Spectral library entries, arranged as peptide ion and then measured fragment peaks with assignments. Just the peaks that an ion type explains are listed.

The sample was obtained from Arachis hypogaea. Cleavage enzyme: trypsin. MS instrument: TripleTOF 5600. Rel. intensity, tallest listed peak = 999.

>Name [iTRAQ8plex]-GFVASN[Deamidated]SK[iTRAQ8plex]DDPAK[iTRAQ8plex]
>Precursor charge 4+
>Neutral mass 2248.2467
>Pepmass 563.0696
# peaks
362.231 <441> [b1] 451.316 <392> [y1] 481.306 <315> [a2] 509.302 <999> [b2] 522.354 <217> [y2] 580.368 <103> [a3] 608.376 <500> [b3] 619.410 <489> [y3]
635.365 <28> [int(N[Deamidated]SK[iTRAQ8plex])] 663.364 <33> [int(K[iTRAQ8plex]DD)] 679.410 <198> [b4] 734.439 <46> [y4] 742.418 <34> [y8 2+] 750.398 <114> [int(N[Deamidated]SK[iTRAQ8plex]D)] 849.478 <35> [y5] 881.481 <28> [b6]
1281.756 <23> [y6] 1368.792 <61> [y7] 1570.863 <118> [y9] 1630.854 <88> [b10] 1641.910 <91> [y10]
Assignment confidence: 0.98

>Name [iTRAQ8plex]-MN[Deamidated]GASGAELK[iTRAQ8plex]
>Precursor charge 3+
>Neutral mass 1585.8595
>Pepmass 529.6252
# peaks
305.212 <790> [whole tag] 374.230 <290> [y4-NH3 2+] 436.250 <999> [b1] 551.279 <997> [b2] 564.403 <871> [y2] 608.312 <455> [b3] 651.342 <371> [a4] 675.446 <288> [y3-H2O]
679.347 <659> [b4] 693.449 <408> [y3] 805.376 <280> [b6-H2O] 823.389 <538> [b6] 894.437 <418> [b7]
Assignment confidence: 0.99

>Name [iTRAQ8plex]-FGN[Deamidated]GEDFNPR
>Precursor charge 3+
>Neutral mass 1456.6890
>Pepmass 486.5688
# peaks
158.089 <151> [y1-NH3] 175.117 <476> [y1] 245.075 <84> [int(ED)] 255.141 <631> [y2-NH3] 272.170 <889> [y2] 302.095 <146> [int(N[Deamidated]GE)] 369.183 <199> [y3-NH3] 386.215 <392> [y3]
424.289 <126> [a1] 452.290 <421> [b1] 509.295 <287> [b2] 533.281 <999> [y4] 648.318 <591> [y5] 681.343 <185> [b4] 777.342 <78> [y6] 816.362 <70> [y7-H2O]
834.389 <141> [y7] 925.420 <110> [b6] 1006.430 <78> [y9]
Assignment confidence: 0.95